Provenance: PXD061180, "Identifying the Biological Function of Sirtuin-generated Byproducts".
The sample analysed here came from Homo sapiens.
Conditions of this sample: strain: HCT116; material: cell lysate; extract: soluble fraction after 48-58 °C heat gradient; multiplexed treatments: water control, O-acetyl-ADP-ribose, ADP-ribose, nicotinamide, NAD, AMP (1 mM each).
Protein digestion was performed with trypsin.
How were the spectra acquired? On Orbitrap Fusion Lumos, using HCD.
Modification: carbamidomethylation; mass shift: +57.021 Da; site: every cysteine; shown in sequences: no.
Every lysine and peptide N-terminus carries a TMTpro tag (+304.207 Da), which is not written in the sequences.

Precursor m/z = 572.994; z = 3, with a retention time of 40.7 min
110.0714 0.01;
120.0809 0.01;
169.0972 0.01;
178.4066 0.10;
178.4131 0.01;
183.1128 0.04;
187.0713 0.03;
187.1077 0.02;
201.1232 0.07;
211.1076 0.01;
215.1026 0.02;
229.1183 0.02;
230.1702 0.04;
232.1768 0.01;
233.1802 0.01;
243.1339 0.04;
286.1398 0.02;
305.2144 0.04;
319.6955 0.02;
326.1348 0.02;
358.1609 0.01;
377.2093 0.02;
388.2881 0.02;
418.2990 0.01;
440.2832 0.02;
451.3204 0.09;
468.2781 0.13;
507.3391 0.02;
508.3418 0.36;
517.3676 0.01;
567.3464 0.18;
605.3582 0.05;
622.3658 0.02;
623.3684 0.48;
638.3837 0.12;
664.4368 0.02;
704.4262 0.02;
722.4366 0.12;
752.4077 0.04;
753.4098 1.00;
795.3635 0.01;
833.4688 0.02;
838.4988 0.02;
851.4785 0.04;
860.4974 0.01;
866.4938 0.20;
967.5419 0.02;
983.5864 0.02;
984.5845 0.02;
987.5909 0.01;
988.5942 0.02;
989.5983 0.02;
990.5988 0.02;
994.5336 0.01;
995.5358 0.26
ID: YVADIEVDGK [0.99]
Elemental formula: C65[13C]14H127N13[15N]4O24 | Theoretical neutral mass: 1715.9591 Da | Explained intensity: 85% | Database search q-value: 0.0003
Marked peaks:
110.0714 0.01 <n/a>;
120.0809 0.01 <n/a>;
169.0972 0.01 <n/a>;
178.4066 0.10 <n/a>;
178.4131 0.01 <n/a>;
183.1128 0.04 <n/a>;
187.0713 0.03 <internal AD>;
187.1077 0.02 <internal VD-CO>;
201.1232 0.07 <internal DI-CO>;
211.1076 0.01 <n/a>;
215.1026 0.02 <internal VD>;
229.1183 0.02 <internal DI>;
230.1702 0.04 <n/a>;
232.1768 0.01 <n/a>;
233.1802 0.01 <n/a>;
243.1339 0.04 <internal IE>;
286.1398 0.02 <internal VAD>;
305.2144 0.04 <whole tag>;
319.6955 0.02 <n/a>;
326.1348 0.02 <n/a>;
358.1609 0.01 <internal DIE>;
377.2093 0.02 <n/a>;
388.2881 0.02 <n/a>;
418.2990 0.01 <n/a>;
440.2832 0.02 <a(1)+>;
451.3204 0.09 <y(1)+>;
468.2781 0.13 <b(1)+>;
507.3391 0.02 <n/a>;
508.3418 0.36 <y(2)+>;
517.3676 0.01 <n/a>;
567.3464 0.18 <b(2)+>;
605.3582 0.05 <y(3)-H2O+>;
622.3658 0.02 <n/a>;
623.3684 0.48 <y(3)+>;
638.3837 0.12 <b(3)+>;
664.4368 0.02 <n/a>;
704.4262 0.02 <y(4)-H2O+>;
722.4366 0.12 <y(4)+>;
752.4077 0.04 <n/a>;
753.4098 1.00 <b(4)+>;
795.3635 0.01 <n/a>;
833.4688 0.02 <y(5)-H2O+>;
838.4988 0.02 <a(5)+>;
851.4785 0.04 <y(5)+>;
860.4974 0.01 <n/a>;
866.4938 0.20 <b(5)+>;
967.5419 0.02 <a(6)+>;
983.5864 0.02 <n/a>;
984.5845 0.02 <n/a>;
987.5909 0.01 <n/a>;
988.5942 0.02 <n/a>;
989.5983 0.02 <n/a>;
990.5988 0.02 <n/a>;
994.5336 0.01 <n/a>;
995.5358 0.26 <b(6)+>